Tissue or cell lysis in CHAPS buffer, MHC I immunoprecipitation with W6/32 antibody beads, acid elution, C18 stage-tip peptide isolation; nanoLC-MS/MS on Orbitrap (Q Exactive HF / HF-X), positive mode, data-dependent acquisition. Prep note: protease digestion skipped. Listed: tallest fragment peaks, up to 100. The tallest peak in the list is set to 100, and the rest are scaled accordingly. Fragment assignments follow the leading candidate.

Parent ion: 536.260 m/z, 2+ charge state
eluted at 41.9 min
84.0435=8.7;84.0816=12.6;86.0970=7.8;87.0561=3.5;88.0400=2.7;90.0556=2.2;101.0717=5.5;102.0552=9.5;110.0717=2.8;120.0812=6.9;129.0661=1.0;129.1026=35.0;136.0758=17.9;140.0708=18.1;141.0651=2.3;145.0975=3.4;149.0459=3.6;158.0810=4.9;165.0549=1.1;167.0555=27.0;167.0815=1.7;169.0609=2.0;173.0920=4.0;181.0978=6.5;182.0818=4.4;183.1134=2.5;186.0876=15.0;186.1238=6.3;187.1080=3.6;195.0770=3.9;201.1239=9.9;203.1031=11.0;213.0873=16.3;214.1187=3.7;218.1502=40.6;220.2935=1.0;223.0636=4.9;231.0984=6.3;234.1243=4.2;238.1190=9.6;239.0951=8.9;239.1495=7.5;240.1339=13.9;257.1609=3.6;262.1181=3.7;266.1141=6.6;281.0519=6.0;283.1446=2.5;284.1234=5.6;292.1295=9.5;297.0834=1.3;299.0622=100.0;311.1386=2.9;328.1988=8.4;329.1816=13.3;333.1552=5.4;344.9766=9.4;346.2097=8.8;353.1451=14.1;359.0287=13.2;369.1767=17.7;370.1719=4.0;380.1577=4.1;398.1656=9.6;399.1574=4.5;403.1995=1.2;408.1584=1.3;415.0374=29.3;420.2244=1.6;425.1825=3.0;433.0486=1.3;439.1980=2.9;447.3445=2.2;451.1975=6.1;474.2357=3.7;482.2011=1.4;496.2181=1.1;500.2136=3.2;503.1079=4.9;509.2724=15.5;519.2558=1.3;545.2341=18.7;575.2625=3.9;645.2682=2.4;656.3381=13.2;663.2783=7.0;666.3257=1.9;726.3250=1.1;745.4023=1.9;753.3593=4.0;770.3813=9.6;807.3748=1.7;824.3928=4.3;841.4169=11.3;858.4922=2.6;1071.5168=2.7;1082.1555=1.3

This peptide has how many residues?
The peptide has 9 residues.

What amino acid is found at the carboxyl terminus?
A, that is, alanine.

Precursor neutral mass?
The neutral mass is 1070.505 Da, from (m/z − 1.00728) × 2.

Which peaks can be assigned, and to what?
y2 at 218.1502, b5-H2O at 545.2341, immonium Y at 136.0758, b2-H2O at 213.0873, y4 at 509.2724, y3-NH3 at 329.1816, y5 at 656.3381, immonium K-NH3 at 84.0816, y7 at 841.4169, a2 at 203.1031, y2-NH3 at 201.1239, y6 at 770.3813, b4-H2O at 398.1656, a1 at 102.0552, y3 at 346.2097, immonium E-H2O at 84.0435, y3-H2O at 328.1988, immonium F at 120.0812, b2 at 231.0984, b3-H2O at 284.1234, immonium Q at 101.0717, internal-ANF at 333.1552, b4-NH3 at 399.1574, y7-NH3 at 824.3928, y6-NH3 at 753.3593, immonium N at 87.0561, internal-NFY at 425.1825, internal-FYQ at 439.1980, precursor at 1071.5168, y1 at 90.0556, internal-YQK at 420.2244, internal-ANFY at 496.2181

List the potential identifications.
ETANFYQKA
Estimated confidence: confident

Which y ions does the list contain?
y1, y2, y3, y4, y5, y6 and y7.

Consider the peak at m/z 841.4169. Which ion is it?
For m/z 841.4169, the assignment is y7: the last 7 residues (ANFYQKA), charge 1+.

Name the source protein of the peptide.
BRO1 domain-containing protein BROX (BROX, Q5VW32), residues 215 to 223.